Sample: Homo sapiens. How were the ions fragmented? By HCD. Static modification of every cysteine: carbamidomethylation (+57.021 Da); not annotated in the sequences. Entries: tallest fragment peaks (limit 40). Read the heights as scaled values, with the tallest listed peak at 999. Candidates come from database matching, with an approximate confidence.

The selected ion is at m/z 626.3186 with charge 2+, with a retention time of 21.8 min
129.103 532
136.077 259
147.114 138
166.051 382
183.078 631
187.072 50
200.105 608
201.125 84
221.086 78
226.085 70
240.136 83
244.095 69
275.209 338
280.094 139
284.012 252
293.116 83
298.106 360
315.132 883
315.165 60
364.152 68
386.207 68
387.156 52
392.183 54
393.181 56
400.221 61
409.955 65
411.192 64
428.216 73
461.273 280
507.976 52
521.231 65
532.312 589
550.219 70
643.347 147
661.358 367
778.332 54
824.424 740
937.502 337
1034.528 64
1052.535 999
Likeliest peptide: AQDLYEAGEKK
ID confidence: high, 99%
Also possible: none
Precursor mass error: +6.7 ppm
Bond coverage: 8 of 10
Protein match: Annexin A4 (ANXA4, P09525)
Residues: 175-185
Taxon: Homo sapiens
Observed mass: 1250.623 Da
Annotation: 129.103 = y1-H2O, 136.077 = immonium Y, 147.114 = y1, 183.078 = b2-NH3, 187.072 = int(GE), 200.105 = b2, 244.095 = int(QD), 275.209 = y2, 293.116 = int(YE), 298.106 = b3-NH3, 315.132 = b3, 364.152 = int(YEA), 386.207 = int(AGEK), 387.156 = int(EAGE), 392.183 = int(DLY), 400.221 = a4, 411.192 = b4-NH3, 428.216 = b4, 461.273 = y4, 521.231 = int(DLYE), 532.312 = y5, 643.347 = y6-H2O, 661.358 = y6, 824.424 = y7, 937.502 = y8, 1034.528 = y9-H2O, 1052.535 = y9